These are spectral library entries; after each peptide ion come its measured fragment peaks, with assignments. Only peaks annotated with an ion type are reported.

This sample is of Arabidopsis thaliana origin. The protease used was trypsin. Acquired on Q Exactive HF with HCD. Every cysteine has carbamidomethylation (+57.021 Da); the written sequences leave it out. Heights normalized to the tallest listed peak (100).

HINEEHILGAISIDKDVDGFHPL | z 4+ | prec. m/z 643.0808
BEGIN PEAKS
	120.081	35 [imm F]
	171.113	5 [int. LG]
	201.124	11 [int. IS]
	223.156	32 [a2]
	229.155	76 [y2]
	242.150	14 [int. LGA]
	244.131	4 [int. DK]
	251.150	25 [b2]
	267.108	3 [int. EH]
	342.156	5 [int. GFH]
	347.184	5 [b3-H2O]
	348.203	6 [y3-H2O]
	366.214	5 [y3]
	380.672	100 [b6^2]
	437.216	17 [b7^2]
	457.185	6 [int. DGFH]
	493.757	4 [b8^2]
	522.267	26 [b9^2]
	557.786	15 [b10^2]
	558.288	15 [b10^2 13C]
	570.304	7 [y5]
	595.282	4 [a5]
	623.278	43 [b5]
	648.836	5 [b12-H2O^2]
	732.342	12 [a6]
	760.332	31 [b6]
END PEAKS
Est. probability: 0.99